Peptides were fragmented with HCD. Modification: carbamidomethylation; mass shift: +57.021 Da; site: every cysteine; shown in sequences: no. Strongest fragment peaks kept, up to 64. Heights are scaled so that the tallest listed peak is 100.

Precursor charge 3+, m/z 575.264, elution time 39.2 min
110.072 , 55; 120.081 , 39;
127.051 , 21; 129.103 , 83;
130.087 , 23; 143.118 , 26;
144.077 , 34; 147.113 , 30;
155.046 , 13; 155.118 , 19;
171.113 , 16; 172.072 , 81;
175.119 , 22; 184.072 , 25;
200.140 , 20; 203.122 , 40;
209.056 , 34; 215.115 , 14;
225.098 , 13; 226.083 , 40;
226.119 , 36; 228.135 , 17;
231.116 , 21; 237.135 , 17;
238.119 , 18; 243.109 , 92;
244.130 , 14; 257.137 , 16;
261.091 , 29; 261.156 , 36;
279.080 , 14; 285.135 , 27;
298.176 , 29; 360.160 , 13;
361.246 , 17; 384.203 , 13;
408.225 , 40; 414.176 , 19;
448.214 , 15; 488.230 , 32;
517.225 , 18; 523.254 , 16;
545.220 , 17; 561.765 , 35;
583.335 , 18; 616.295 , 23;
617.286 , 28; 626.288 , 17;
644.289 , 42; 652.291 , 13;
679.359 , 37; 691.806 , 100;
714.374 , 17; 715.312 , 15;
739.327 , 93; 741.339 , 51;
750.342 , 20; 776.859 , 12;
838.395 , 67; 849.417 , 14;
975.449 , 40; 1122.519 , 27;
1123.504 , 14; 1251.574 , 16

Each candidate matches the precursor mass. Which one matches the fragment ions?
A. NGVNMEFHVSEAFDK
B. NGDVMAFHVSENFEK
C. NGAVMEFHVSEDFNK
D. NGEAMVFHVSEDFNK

The peptide is NGAVMEFHVSEDFNK (C).

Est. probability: 99%
Peaks accounted for: 110.072 imm(H), 120.081 imm(F), 129.103 y1-H2O, 130.087 y1-NH3, 143.118 int AV-CO, 144.077 a2, 147.113 y1, 155.046 b2-NH3, 171.113 int AV, 172.072 b2, 203.122 int VM-CO, 215.115 a3, 225.098 b3-H2O, 226.083 b3-NH3, 228.135 int GAV, 231.116 int VM, 237.135 int HV, 243.109 b3, 244.130 y2-NH3, 261.091 int ME, 261.156 y2, 285.135 int FH, 360.160 int VME, 384.203 int FHV, 408.225 y3, 414.176 int EFH, 488.230 y8(2+), 523.254 y4, 545.220 int MEFH, 561.765 y9(2+), 617.286 y10-H2O(2+), 626.288 y10(2+), 652.291 y5, 691.806 y11(2+), 739.327 y6, 741.339 y12(2+), 776.859 y13(2+), 838.395 y7, 975.449 y8, 1122.519 y9, 1251.574 y10